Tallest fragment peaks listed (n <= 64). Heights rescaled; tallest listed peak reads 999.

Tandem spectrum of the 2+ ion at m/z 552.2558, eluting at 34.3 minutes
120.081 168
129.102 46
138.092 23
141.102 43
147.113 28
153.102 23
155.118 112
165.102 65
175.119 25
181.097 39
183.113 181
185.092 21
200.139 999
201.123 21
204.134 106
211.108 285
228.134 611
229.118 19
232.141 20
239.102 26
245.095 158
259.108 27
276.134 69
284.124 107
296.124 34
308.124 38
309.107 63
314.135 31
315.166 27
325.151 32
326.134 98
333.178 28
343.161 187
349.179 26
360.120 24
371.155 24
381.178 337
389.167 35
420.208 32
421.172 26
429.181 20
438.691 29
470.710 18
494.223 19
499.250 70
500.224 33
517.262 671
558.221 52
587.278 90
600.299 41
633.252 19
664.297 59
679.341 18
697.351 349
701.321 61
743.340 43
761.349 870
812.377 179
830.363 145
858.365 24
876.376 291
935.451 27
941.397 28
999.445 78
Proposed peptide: NLDPM[Oxidation]PSEGK
Probability correct: 99%
Close rivals: none found
PTMs: oxidation on M5
Calculated monoisotopic mass: 1102.4965 Da
Error: +0.5 ppm
Intensity explained: 78%
Protein's organism: Homo sapiens
Stretches of unproven order: N1-L2
Ions assigned: 200.139 -> a2 | 761.349 -> y7 | 517.262 -> y5 | 228.134 -> b2 | 697.351 -> y7-CH4SO | 381.178 -> y7 2+ | 876.376 -> y8 | 211.108 -> b2-NH3 | 343.161 -> b3 | 812.377 -> y8-CH4SO | 245.095 -> internal PM[Oxidation] | 204.134 -> y2 | 326.134 -> b3-NH3 | 499.250 -> y5-H2O | 664.297 -> y6 | 558.221 -> internal PM[Oxidation]PSE | 129.102 -> y1-H2O | 743.340 -> y7-H2O | 600.299 -> y6-CH4SO | 296.124 -> internal PSE-H2O | 420.208 -> y4 | 325.151 -> b3-H2O | 314.135 -> internal PSE | 438.691 -> y8 2+ | 147.113 -> y1 | 333.178 -> y3 | 315.166 -> a3 | 349.179 -> y7-CH4SO 2+ | 371.155 -> internal PSEG | 360.120 -> internal DPM[Oxidation] | 858.365 -> y8-H2O | 185.092 -> internal PS | 201.123 -> internal LD-CO | 429.181 -> internal PM[Oxidation]PS | 229.118 -> internal LD

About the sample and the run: The sample originates from Homo sapiens. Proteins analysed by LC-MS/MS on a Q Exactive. The protease used was trypsin. MS2 fragmentation method: HCD.